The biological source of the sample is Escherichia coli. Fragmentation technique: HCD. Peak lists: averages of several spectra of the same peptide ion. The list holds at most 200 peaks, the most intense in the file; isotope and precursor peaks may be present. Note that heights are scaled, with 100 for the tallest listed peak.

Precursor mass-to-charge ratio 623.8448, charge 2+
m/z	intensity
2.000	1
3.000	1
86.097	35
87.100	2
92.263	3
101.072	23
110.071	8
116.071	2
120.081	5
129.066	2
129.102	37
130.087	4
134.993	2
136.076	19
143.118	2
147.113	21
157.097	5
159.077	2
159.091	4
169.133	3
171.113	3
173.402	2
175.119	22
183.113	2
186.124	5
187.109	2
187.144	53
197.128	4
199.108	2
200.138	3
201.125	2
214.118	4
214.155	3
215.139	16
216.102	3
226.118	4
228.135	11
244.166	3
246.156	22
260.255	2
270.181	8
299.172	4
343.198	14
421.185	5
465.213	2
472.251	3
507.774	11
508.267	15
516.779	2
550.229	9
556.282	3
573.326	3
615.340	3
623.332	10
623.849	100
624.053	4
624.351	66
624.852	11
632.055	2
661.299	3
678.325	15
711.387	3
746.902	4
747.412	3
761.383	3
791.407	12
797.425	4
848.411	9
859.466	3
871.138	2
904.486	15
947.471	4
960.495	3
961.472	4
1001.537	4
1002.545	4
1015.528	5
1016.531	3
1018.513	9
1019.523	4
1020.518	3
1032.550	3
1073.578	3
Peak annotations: 623.849: parent^2; 624.351: parent^2 iso1; 187.144: a2; 129.102: y1-H2O; 86.097: immonium L/I; 101.072: immonium Q; 147.113: y1; 215.139: b2; 678.325: y6; 904.486: y8; 508.267: y9-NH3^2; 343.198: b3; 791.407: y7; 624.852: parent^2 iso2; 507.774: y9-H2O^2; 550.229: y5; 1015.528: y9-NH3; 421.185: y4; 197.128: b2-H2O; 130.087: y1-NH3; 1016.531: y9-NH3 iso1; 573.326: y10^2; 1032.550: y9; 661.299: y6-NH3; 516.779: y9^2; 87.100: immonium L/I iso1
Shortlist: {"TLQLIKENGCK": "99%"}
Chemical formula: C53H95N15O17S
Bond coverage: 8 of 10
Protein's organism: Escherichia coli
Order not fixed by the main ion series: N8-C10